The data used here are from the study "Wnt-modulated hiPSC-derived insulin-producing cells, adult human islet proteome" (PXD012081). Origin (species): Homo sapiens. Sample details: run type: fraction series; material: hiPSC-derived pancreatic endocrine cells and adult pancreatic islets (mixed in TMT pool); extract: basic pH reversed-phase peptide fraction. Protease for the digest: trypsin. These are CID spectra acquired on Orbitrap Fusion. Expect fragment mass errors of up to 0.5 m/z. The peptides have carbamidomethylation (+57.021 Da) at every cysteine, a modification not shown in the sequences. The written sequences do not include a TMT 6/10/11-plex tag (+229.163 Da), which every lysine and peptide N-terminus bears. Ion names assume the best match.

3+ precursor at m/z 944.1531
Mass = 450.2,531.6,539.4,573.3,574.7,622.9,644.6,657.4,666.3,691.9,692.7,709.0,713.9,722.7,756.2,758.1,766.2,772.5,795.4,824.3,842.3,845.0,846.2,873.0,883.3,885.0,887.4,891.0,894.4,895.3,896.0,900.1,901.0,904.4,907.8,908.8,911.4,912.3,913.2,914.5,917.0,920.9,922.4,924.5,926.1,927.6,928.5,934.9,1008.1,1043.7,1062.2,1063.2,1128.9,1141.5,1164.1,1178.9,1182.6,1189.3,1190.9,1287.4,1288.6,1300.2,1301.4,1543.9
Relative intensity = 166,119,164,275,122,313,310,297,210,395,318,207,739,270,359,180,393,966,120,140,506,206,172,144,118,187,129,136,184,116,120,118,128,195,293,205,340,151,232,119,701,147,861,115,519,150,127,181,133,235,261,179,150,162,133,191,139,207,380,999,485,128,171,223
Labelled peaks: y10 1287.4; y10^2+ 644.6; b7^2+ 573.3; b8^2+ 622.9; b9^2+ 666.3; b10^2+ 722.7; b11 1543.9; b11^2+ 772.5; b13^2+ 885.0; b19^2+ 1164.1; b10-18^2+ 713.9; b14-18^2+ 924.5; y10 isotope 1288.6
Candidate: EN(deam)FCNIHVSLVPQPSSTGEQK
Confidence: 0.50
Also possible: ENFCN(deam)IHVSLVPQPSSTGEQK, probability 0.45
The site of the modification is ambiguous.
Species: Homo sapiens | Measured neutral mass: 2829.437 Da